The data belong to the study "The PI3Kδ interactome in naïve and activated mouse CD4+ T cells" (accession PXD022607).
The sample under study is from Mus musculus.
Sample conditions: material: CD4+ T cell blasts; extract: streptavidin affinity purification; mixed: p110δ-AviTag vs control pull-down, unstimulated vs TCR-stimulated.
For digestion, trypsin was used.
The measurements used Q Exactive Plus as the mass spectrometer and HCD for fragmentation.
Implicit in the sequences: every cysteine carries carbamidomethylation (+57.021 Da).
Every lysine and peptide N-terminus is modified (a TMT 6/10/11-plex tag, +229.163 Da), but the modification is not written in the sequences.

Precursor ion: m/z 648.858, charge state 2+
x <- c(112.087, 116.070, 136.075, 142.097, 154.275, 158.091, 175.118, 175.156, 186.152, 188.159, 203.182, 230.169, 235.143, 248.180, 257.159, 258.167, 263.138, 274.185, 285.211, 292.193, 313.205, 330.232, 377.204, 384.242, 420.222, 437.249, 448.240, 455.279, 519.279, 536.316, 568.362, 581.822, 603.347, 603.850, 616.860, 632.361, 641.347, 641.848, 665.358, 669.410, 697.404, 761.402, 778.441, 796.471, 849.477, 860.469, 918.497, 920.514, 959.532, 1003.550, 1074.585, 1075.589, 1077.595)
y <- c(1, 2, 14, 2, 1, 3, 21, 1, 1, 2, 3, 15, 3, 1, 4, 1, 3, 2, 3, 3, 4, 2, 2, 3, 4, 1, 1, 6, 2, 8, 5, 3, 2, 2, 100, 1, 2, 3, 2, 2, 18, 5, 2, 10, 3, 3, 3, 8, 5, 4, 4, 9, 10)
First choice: M[Oxidation]AALEVYVR - 0.99
Intensity explained: 77%; Bonds covered: 8 of 8; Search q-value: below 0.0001; Organism: Mus musculus; Observed mass: 1295.701 Da; Residues whose order the peaks leave open: none
Interpreted peaks:
112.087  imm(R-NH3)
136.075  imm(Y)
158.091  y1-NH3
175.118  y1
230.169  whole tag
257.159  y2-NH3
274.185  y2
377.204  b1
384.242  b2-CH4SO
420.222  y3-NH3
437.249  y3
448.240  b2
455.279  b3-CH4SO
519.279  b3
536.316  y4
568.362  b4-CH4SO
616.860  p-CH4SO 2+
632.361  b4
665.358  y5
697.404  b5-CH4SO
761.402  b5
778.441  y6
796.471  b6-CH4SO
849.477  y7
860.469  b6
920.514  y8
959.532  b7-CH4SO